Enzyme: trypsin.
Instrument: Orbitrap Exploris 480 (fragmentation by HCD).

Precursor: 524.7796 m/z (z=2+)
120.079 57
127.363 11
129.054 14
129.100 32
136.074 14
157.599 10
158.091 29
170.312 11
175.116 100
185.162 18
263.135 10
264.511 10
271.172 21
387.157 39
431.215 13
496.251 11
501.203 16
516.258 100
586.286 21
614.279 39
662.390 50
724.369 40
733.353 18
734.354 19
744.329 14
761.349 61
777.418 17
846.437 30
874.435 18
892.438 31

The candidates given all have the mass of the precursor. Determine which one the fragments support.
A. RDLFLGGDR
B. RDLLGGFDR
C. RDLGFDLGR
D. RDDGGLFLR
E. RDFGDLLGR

Option D, RDDGGLFLR. Totals of matched b and y ions: 4 for A, 4 for B, 4 for C, 9 for D and 4 for E.

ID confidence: 99%
Fragment ions: 175.116 (y1) | 662.390 (y6) | 777.418 (y7) | 892.438 (y8) | 387.157 (b3) | 501.203 (b5) | 614.279 (b6) | 761.349 (b7) | 874.435 (b8) | 158.091 (y1-17) | 271.172 (y2-17) | 744.329 (b7-17) | 586.286 (a6) | 733.353 (a7) | 846.437 (a8) | 516.258 (precursor-17^2) | 120.079 (immonium F)